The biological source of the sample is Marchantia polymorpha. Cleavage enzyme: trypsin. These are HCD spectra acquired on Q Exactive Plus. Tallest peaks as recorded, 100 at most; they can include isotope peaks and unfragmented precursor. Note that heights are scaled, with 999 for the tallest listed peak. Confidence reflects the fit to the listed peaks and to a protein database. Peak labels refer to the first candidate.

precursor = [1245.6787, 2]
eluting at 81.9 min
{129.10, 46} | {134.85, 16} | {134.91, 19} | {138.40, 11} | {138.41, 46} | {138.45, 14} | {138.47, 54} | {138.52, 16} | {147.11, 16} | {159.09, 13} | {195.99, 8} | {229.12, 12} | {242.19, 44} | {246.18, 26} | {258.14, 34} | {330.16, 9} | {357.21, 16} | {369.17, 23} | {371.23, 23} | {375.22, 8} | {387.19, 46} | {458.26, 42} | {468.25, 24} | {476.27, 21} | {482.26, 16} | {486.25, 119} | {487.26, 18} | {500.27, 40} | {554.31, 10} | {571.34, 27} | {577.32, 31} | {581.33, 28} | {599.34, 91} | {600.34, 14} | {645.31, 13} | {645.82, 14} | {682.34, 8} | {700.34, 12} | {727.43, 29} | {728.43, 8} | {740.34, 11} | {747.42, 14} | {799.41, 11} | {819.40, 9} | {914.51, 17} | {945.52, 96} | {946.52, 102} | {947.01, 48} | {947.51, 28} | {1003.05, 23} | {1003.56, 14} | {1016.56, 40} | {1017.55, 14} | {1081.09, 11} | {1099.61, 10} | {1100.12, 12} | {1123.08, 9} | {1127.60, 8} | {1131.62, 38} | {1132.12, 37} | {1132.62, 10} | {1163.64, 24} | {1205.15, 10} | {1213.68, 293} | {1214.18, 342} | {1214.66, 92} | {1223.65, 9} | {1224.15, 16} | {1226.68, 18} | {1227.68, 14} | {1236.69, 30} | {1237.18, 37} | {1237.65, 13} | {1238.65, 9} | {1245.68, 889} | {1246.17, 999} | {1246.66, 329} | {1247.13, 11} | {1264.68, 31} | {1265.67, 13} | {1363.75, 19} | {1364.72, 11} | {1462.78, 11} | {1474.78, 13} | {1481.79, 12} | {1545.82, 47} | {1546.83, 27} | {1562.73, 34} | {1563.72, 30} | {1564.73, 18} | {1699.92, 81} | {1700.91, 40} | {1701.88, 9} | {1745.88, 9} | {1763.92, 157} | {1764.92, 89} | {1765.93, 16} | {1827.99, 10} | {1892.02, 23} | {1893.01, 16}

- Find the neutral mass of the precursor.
  Evaluating 2 × (m/z − 1.00728) gives 2489.343 Da.

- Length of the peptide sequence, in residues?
  Number of residues: 24.

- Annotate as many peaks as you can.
  129.10 (y1-H2O) | 147.11 (y1) | 229.12 (b2) | 242.19 (int(IK)) | 246.18 (y2) | 258.14 (int(TGV)) | 330.16 (b3) | 357.21 (y3-H2O) | 369.17 (b4-H2O) | 371.23 (int(TGVI)) | 375.22 (y3) | 387.19 (b4) | 458.26 (y4-H2O) | 468.25 (b5-H2O) | 476.27 (y4) | 486.25 (b5) | 487.26 (b5 isotope) | 571.34 (a6) | 577.32 (y5) | 581.33 (b6-H2O) | 599.34 (b6) | 600.34 (b6 isotope) | 727.43 (b7) | 728.43 (b7 isotope) | 747.42 (y7) | 914.51 (y18-CH4SO²⁺) | 945.52 (y9) | 946.52 (y18²⁺) | 947.01 (y18²⁺ isotope) | 947.51 (y18²⁺ 2nd isotope) | 1003.05 (y19²⁺) | 1003.56 (y19²⁺ isotope) | 1016.56 (y10) | 1081.09 (y21²⁺) | 1099.61 (a11) | 1123.08 (b22²⁺) | 1127.60 (b11) | 1131.62 (y22²⁺) | 1132.12 (y22²⁺ isotope) | 1132.62 (y22²⁺ 2nd isotope) | 1163.64 (y11) | 1213.68 (p-CH4SO²⁺) | 1214.18 (p-CH4SO²⁺ isotope) | 1226.68 (b12) | 1227.68 (b12 isotope) | 1236.69 (p-H2O²⁺) | 1245.68 (p²⁺) | 1246.17 (p²⁺ isotope) | 1264.68 (y12) | 1363.75 (y13) | 1474.78 (b14) | 1545.82 (b15) | 1546.83 (b15 isotope) | 1699.92 (y17-CH4SO) | 1700.91 (y17-CH4SO isotope) | 1745.88 (y17-H2O) | 1763.92 (y17) | 1764.92 (y17 isotope) | 1765.93 (y17 2nd isotope) | 1892.02 (y18) | 1893.01 (y18 isotope)

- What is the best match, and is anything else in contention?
  VETGVIKPGM(+15.99)VVTFAPTGLTTEVK (prob. 99%)

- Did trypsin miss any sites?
  No site was missed.

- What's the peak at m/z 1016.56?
  Peak m/z 1016.56 -> y10: the last 10 residues (APTGLTTEVK), charge 1+.